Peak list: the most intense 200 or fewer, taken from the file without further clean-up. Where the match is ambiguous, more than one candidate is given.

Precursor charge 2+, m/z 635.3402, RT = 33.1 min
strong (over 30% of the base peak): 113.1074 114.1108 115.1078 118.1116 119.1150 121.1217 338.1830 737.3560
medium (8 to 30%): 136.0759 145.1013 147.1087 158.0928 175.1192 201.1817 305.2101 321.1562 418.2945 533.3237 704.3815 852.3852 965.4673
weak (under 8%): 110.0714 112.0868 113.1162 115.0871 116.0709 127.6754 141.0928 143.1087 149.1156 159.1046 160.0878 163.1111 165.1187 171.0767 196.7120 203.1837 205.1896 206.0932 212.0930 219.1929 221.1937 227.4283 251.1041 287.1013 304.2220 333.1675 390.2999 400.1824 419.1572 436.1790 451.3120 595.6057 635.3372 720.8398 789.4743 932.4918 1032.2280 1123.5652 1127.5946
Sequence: (itraq8)-IDGNLDYR
Probability correct: 95%
Theoretical neutral mass: 1268.6668 Da
Bonds covered: 5 of 7
Observed mass: 1268.666 Da
Order not fixed by the main ion series: G3-N4, L5-D6
Peak identities:
112.0868: imm R-NH3
113.1074: reporter ion
113.1162: reporter ion
114.1108: reporter ion
115.1078: reporter ion
118.1116: reporter ion
119.1150: reporter ion
121.1217: reporter ion
136.0759: imm Y
158.0928: y1-NH3
175.1192: y1
305.2101: tag ion
321.1562: y2-NH3
338.1830: y2
390.2999: a1
400.1824: internal DGNL
418.2945: b1
436.1790: y3-NH3
533.3237: b2
635.3372: parent^2
704.3815: b4
737.3560: y6
852.3852: y7
932.4918: b6

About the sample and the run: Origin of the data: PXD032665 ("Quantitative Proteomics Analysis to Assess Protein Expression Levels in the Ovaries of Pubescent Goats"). organism=Capra hircus. Recorded for this sample: strain: Anhui white goat; material: ovary; itraq mix: prepubertal and pubertal ovaries. Digestion protease: trypsin. Source instrument: Q Exactive HF.